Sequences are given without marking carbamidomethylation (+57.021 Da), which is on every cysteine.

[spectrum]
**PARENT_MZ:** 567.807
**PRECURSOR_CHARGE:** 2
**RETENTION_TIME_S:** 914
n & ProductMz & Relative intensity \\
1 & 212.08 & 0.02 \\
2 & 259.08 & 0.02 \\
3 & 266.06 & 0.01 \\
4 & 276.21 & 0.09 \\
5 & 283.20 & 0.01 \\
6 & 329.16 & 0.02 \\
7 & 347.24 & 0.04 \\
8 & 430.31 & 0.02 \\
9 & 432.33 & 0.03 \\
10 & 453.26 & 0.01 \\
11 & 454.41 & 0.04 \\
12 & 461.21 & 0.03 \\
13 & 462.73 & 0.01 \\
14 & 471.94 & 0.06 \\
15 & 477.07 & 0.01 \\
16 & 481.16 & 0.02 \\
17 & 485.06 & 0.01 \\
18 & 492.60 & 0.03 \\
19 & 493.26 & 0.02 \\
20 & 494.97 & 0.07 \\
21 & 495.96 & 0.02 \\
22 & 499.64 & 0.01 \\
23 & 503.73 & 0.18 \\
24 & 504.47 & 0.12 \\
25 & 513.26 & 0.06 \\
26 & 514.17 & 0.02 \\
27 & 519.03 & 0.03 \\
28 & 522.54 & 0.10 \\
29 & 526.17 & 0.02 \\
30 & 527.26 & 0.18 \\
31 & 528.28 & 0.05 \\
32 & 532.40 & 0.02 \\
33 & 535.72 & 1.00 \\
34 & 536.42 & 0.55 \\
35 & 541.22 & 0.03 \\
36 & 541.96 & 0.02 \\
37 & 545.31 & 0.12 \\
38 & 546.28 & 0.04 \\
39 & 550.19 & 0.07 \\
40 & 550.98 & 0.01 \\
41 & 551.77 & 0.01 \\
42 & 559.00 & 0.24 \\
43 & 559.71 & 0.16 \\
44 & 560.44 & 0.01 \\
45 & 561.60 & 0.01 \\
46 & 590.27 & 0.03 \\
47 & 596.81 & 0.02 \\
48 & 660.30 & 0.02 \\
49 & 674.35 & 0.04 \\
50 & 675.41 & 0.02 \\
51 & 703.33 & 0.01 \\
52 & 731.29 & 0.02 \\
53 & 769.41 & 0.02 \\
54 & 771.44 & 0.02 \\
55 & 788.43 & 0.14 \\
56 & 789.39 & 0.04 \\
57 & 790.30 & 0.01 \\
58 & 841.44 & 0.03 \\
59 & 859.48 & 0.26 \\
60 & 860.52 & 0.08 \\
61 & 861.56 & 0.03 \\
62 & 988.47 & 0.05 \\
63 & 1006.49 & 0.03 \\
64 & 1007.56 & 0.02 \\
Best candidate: M[Oxidation]KANELREK
ID confidence: confident, 99%
Next best: none found
Modified residues: oxidation on M1
Backbone bonds with an ion: 5 of 8
Measured neutral mass: 1133.599 Da
Stretches of unproven order: M1-A3, R7-E8
Fragment annotation: 259.08 = b(2)-NH3 | 276.21 = y(2) or b(2) | 329.16 = b(3)-H2O | 347.24 = b(3) | 432.33 = y(3) | 461.21 = b(4) | 527.26 = y(4)-H2O | 545.31 = y(4) | 546.28 = y(4)+i | 559.00 = prec-H2O(2+) | 559.71 = prec-NH3(2+) | 590.27 = b(5) | 674.35 = y(5) | 675.41 = y(5)+i | 703.33 = b(6) | 788.43 = y(6) | 789.39 = y(6)+i | 859.48 = y(7) or b(7) | 988.47 = b(8)

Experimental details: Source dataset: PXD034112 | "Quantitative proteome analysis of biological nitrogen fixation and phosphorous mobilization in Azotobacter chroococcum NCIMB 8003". Sample details: organism: Azotobacter chroococcum; strain: NCIMB 8003; material: cells. Digested with trypsin. Fragmentation by CID; spectra measured on Orbitrap Fusion. Expect fragment mass errors of up to 0.5 m/z.